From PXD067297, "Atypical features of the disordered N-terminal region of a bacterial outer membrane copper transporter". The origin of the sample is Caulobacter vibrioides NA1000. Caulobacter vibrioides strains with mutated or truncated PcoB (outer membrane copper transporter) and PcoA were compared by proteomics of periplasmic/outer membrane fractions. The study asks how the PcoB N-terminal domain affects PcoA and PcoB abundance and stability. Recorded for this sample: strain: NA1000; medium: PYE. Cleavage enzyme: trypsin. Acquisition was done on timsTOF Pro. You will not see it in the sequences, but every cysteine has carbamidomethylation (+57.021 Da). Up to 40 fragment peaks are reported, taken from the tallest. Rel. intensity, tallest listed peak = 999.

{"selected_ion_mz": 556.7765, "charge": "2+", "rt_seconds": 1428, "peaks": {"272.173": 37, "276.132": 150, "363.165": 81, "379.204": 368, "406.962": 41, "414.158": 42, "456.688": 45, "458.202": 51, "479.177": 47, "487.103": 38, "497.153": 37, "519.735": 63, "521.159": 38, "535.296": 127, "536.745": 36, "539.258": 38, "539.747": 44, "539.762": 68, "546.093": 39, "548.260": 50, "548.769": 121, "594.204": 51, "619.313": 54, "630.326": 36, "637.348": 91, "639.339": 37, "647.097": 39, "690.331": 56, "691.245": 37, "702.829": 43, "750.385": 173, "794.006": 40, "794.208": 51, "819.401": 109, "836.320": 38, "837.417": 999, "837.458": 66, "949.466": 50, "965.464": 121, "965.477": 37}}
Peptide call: FQSNTGVGFR
Estimated confidence: very strong, 99%
Chemical formula: C49H73N15O15
From protein: TonB-dependent receptor (CCNA_00210, A0A0H3C4Q2)
Protein positions: 266-275
Taxon: Caulobacter vibrioides
Neutral mass: 1111.538 Da
Specificity: one end was not made by the enzyme
Residues whose order the peaks leave open: N4-T5, G6-V7, G8-R10
Explained peaks: 276.132 b2; 363.165 b3; 379.204 y3; 535.296 y5; 548.260 parent-NH3++; 619.313 y6-NH3; 750.385 y7; 819.401 y8-H2O; 837.417 y8; 965.477 y9